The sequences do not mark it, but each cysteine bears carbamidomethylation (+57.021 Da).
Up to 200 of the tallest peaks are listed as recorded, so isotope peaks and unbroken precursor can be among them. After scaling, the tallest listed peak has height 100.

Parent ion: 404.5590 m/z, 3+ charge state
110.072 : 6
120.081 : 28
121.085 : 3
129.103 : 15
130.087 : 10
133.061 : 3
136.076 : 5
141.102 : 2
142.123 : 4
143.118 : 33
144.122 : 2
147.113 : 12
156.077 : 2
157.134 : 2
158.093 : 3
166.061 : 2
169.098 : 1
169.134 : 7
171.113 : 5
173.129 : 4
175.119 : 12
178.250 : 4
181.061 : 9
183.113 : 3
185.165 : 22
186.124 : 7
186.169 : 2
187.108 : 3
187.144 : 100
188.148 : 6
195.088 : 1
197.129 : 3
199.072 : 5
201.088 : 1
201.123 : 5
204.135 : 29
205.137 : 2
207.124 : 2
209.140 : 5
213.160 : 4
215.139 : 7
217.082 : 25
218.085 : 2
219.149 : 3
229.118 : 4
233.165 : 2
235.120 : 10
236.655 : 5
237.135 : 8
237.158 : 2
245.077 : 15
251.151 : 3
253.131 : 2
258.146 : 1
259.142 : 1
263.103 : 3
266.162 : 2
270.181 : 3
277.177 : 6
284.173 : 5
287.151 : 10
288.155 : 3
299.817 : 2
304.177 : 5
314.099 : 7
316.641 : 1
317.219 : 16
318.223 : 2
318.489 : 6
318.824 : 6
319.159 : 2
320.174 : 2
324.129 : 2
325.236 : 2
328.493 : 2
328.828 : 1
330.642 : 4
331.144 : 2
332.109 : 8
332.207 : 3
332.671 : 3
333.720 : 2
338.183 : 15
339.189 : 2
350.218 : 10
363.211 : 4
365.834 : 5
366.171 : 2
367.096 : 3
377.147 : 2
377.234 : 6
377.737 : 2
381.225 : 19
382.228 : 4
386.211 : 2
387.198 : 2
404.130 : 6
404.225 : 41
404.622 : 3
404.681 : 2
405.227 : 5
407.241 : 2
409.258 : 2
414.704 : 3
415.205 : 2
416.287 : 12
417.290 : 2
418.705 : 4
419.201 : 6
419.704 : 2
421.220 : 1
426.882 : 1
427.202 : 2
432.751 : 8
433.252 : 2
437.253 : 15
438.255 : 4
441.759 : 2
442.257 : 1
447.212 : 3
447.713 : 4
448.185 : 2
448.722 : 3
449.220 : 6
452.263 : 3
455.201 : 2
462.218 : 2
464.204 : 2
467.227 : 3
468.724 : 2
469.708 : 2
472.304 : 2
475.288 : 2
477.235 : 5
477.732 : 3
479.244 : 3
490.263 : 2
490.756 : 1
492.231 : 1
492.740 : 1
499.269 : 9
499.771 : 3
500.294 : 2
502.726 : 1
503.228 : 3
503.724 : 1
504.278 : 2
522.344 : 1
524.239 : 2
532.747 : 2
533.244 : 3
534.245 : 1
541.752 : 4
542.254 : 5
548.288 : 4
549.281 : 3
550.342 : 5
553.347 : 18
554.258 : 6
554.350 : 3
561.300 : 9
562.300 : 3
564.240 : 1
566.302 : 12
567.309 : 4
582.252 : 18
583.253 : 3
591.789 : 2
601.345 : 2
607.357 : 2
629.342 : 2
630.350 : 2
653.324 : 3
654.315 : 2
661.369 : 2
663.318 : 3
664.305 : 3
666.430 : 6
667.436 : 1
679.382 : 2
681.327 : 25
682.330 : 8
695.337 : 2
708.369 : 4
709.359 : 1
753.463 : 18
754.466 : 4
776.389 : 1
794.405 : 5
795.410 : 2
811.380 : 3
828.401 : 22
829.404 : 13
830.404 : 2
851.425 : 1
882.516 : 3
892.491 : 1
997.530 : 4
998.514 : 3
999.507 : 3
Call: TLDESLHVIGK (99%)
Modifications: none | Monoisotopic mass: 1210.6558 Da | Error: -0.5 ppm | Matched intensity: 35% | Backbone bonds with an ion: 9 of 10 | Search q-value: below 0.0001 | Protein: Uncharacterized protein (Moth_1802, Q2RHI7) | Residues: 199-209 | Measured neutral mass: 1210.655 Da | Order not fixed by the main ion series: T1-L2
Annotation:
110.072	H immonium
129.103	y1-H2O
130.087	y1-NH3
147.113	y1
186.124	y2-H2O
187.108	y2-NH3
187.144	a2
188.148	a2 iso1
197.129	b2-H2O
204.135	y2
205.137	y2 iso1
215.139	b2
277.177	y5++
314.099	int. DES-H2O
317.219	y3
318.223	y3 iso1
320.174	int. SLH-H2O
332.109	int. DES
333.720	y6++
338.183	int. SLH
339.189	int. SLH iso1
350.218	int. LHV
377.234	y7++
377.737	y7++ iso1
407.241	int. HVIG
416.287	y4
417.290	y4 iso1
432.751	y8-H2O++
433.252	y8-H2O++ iso1
437.253	int. SLHV
438.255	int. SLHV iso1
441.759	y8++
442.257	y8++ iso1
467.227	int. ESLH
490.263	y9-H2O++
490.756	y9-NH3++
499.269	y9++
499.771	y9++ iso1
553.347	y5
554.350	y5 iso1
666.430	y6
667.436	y6 iso1
753.463	y7
754.466	y7 iso1
997.530	y9
Probably co-isolated: IVGIFDNAPHK [z=3] - b2 213.160, b3 270.181, y2 284.173, y3 381.225, y4 452.263, y5 566.302, y7 828.401, y9 998.514

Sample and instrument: The sample comes from Moorella thermoacetica ATCC 39073. Sample details: strain: ATCC 39073. Digest: trypsin. The instrument in this experiment was Orbitrap Fusion Lumos; ions were fragmented by HCD.